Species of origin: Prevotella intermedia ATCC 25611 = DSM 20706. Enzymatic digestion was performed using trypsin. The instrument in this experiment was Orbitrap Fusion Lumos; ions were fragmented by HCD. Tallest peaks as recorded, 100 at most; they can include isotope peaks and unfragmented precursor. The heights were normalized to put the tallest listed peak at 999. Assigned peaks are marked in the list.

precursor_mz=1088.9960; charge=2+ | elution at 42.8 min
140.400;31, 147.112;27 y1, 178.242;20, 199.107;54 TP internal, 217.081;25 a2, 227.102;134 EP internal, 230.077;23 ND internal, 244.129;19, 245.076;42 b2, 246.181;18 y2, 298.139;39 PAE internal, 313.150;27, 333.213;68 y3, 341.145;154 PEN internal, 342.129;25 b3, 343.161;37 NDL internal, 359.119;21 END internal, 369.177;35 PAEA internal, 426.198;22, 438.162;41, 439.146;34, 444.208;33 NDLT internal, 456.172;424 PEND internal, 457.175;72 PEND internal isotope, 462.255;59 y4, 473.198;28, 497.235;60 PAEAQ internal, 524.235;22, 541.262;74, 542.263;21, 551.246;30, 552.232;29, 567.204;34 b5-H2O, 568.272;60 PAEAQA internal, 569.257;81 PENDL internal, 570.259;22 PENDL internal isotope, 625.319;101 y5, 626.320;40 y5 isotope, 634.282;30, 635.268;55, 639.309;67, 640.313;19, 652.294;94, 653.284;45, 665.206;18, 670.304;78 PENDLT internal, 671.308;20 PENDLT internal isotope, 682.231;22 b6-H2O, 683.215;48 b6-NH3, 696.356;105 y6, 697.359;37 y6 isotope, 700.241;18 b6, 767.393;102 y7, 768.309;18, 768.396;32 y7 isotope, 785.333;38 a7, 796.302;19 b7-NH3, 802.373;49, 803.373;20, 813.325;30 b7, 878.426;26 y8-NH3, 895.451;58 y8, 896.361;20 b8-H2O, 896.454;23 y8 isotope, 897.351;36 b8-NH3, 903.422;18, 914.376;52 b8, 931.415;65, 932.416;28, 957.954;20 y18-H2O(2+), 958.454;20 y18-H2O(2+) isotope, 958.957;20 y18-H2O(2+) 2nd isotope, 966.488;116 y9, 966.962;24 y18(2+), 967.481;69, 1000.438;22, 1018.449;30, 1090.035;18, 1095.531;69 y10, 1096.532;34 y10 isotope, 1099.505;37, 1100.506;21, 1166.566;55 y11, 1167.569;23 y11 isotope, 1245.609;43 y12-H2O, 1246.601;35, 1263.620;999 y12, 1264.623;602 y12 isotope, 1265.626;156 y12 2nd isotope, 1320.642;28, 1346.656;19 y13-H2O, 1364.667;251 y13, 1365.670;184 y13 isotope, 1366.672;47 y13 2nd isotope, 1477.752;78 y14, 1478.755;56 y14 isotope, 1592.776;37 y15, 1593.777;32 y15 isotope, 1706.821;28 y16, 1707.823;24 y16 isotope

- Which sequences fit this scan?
  #1 DEPENDLTPAEAQAAYESVK (confidence 99%)

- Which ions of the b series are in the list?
  b2, b3, b6, b7 and b8.

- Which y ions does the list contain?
  y1, y2, y3, y4, y5, y6, y7, y8, y9, y10, y11, y12, y13, y14, y15, y16 and y18.

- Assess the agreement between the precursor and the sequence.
  The theoretical value, m/z 1088.9977, yields a relative error of -1.5 ppm.